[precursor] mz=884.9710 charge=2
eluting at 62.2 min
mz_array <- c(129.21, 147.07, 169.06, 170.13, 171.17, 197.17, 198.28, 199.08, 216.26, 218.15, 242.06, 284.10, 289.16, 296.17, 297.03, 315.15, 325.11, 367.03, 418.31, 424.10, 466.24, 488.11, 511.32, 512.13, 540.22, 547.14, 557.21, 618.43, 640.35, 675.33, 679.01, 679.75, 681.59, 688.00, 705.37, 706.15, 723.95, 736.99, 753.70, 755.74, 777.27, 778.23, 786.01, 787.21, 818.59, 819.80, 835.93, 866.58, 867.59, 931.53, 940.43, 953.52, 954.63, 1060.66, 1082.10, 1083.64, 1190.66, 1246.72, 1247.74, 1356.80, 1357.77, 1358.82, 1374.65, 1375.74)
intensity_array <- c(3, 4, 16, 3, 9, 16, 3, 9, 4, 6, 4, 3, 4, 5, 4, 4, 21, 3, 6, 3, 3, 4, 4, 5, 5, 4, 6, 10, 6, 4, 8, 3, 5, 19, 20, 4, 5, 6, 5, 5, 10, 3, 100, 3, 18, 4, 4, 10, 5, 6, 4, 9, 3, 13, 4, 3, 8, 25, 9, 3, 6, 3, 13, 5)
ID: VVPVQGEEILSAEEAAK
Confidence: 0.99
Error: +1.1 ppm | Bonds covered: 14 of 16 | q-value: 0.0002 | Observed mass: 1767.927 Da | Residues the ladder does not order: G6-E7
Marked peaks: y1 (147.07) | y2 (218.15) | y3 (289.16) | y4 (418.31) | y5 (547.14) | y6 (618.43) | y7 (705.37) | y8 (818.59) | y9 (931.53) | y10 (1060.66) | y12 (1246.72) | y13 (1374.65) | y13(2+) (688.00) | y15(2+) (786.01) | b2 (199.08) | b3 (296.17) | y1-H2O (129.21) | y13-H2O (1356.80) | y13-NH3 (1357.77) | a2 (171.17) | a7 (681.59) | y12 iso1 (1247.74) | y13-NH3 iso1 (1358.82) | y13 iso1 (1375.74)

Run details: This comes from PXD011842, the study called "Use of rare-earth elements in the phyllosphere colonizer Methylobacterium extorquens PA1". The biological source of the sample is Methylorubrum extorquens PA1. The sample: strain: PA1; material: bacterial cells. The digesting enzyme was trypsin. The spectra come from Orbitrap Fusion, and fragmentation was by HCD. Fragment masses are of low resolution, good to about 0.5 m/z.